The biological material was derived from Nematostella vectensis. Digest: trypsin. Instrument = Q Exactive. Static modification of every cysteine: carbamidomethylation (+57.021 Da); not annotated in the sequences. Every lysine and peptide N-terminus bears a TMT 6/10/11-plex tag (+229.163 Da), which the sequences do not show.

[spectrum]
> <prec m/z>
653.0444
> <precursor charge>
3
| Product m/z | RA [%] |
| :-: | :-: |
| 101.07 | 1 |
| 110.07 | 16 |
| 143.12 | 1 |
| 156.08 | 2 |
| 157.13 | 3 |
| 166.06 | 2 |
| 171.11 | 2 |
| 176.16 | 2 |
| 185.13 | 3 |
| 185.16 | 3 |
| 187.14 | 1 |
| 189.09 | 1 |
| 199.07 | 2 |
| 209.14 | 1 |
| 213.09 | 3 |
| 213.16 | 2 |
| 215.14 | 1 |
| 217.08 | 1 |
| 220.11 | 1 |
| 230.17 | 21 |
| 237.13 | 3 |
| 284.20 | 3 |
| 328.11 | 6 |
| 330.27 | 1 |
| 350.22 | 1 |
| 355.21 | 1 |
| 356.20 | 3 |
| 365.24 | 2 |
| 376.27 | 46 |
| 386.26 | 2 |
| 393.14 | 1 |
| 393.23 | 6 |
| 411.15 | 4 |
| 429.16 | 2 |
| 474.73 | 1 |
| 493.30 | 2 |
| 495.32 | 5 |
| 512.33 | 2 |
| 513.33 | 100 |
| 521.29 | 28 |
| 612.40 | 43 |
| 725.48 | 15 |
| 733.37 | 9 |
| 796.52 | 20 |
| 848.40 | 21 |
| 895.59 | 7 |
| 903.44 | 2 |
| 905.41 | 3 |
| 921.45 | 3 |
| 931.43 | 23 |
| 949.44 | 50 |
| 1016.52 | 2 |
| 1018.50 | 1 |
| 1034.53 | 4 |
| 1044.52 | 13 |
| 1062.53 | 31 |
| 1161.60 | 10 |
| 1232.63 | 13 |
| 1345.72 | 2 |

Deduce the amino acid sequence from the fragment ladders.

The precursor, m/z 653.0444 with charge state 3+, has neutral mass 1956.111 Da.

y ladder, starting at 19.018 for water plus a proton, read from the C-terminus:
y1 376.27: +357.25 = K(+229.16)
y2 513.33: +137.06 = H
y3 612.40: +99.07 = V
y4 725.48: +113.08 = L/I
y5 796.52: +71.04 = A
y6 895.59: +99.07 = V
Last y ion to whole peptide (MH+): 1061.53 = a gap of unknown composition

b ions read from the N-terminal end; the starting point is a proton (1.007):
b1 393.23: +392.22 = Y with the terminal +229.16
b2 521.29: +128.06 = Q
b4 733.37: +212.08 = a gap that may be D + P (this step gives no order)
b5 848.40: +115.03 = D
b6 949.44: +101.04 = T
b7 1062.53: +113.09 = L/I
b8 1161.60: +99.07 = V
b9 1232.63: +71.03 = A
b10 1345.72: +113.09 = L/I
Step from the final b ion to the whole peptide (MH+ - H2O): 593.39 = a gap of unknown composition

Result: YQ(212.08 Da)DTLVALVHK, incomplete where a mass is shown. L stands for leucine or isoleucine, which have the same mass.

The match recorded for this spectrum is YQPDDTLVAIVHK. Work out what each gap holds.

212.08 = PD (calculated 212.080)
Calculated mass 1956.109 Da; observed 1956.111 Da.

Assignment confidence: near certain, 99%
Explained peaks: 101.07: imm. Q, 110.07: imm. H, 143.12: int VA-CO, 157.13: int AI-CO, 171.11: int VA, 185.13: int AI, 185.16: int LV-CO, 187.14: int TL-CO, 189.09: int DT-CO, 199.07: int DT-H2O, 209.14: int VH-CO, 213.09: int PD, 213.16: int LV, 215.14: int TL, 217.08: int DT, 230.17: tag ion, 237.13: int VH, 284.20: int LVA, 328.11: int PDD, 350.22: int IVH, 365.24: a1, 376.27: y1, 393.23: b1, 429.16: int PDDT, 493.30: a2, 495.32: y2-H2O, 513.33: y2, 521.29: b2, 612.40: y3, 725.48: y4, 733.37: b4, 796.52: y5, 848.40: b5, 895.59: y6, 921.45: a6, 931.43: b6-H2O, 949.44: b6, 1034.53: a7, 1044.52: b7-H2O, 1062.53: b7, 1161.60: b8, 1232.63: b9, 1345.72: b10